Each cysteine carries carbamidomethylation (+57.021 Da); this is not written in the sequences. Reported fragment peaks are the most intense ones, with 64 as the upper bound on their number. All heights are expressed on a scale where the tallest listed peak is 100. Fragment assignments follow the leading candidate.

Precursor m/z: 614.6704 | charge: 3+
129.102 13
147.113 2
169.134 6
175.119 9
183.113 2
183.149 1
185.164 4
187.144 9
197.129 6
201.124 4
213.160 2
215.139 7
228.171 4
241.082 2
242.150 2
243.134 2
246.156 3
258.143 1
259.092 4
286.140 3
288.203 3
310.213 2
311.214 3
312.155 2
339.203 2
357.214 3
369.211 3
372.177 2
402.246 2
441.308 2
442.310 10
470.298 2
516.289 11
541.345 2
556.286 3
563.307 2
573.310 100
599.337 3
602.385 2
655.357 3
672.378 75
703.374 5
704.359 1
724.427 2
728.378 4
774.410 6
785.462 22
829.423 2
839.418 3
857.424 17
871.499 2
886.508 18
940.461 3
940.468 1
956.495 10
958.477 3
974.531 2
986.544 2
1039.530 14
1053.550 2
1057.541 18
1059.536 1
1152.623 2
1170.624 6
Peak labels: y5 573.310 | y6 672.378 | y7 785.462 | y8 886.508 | b9 1057.541 | b7 857.424 | b9-H2O 1039.530 | y4 516.289 | b8 956.495 | TL-CO internal 187.144 | y1 175.119 | TL internal 215.139 | b10 1170.624 | TL-H2O internal 197.129 | EE internal 259.092 | b6 728.378 | VT internal 201.124 | LV-CO internal 185.164 | b2 228.171 | y6-NH3 655.357 | b5 599.337 | y5-NH3 556.286 | b7-H2O 839.418 | b3 357.214 | y2 288.203 | VT-H2O internal 183.113 | EE-H2O internal 241.082 | b10-H2O 1152.623 | EL internal 243.134 | b4 470.298 | y3 402.246 | LV internal 213.160 | ELE internal 372.177 | b3-H2O 339.203 | KE internal 258.143
Rank 1: VKELEEEVTLVGNNLR
P(correct): 98%
Modified residues: none
Monoisotopic mass: 1840.9894 Da
Precursor error: -0.0 ppm
Share of listed intensity explained: 81%
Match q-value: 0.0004
Source protein: Tropomyosin (NEMVEDRAFT_v1g237239, Q6S5G5)
Protein positions: 148-163
Taxon: Nematostella vectensis

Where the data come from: The biological material was derived from Nematostella vectensis. The proteins had been digested by trypsin. Measured on Q Exactive. Note that fragments of known charge are reported as if singly charged.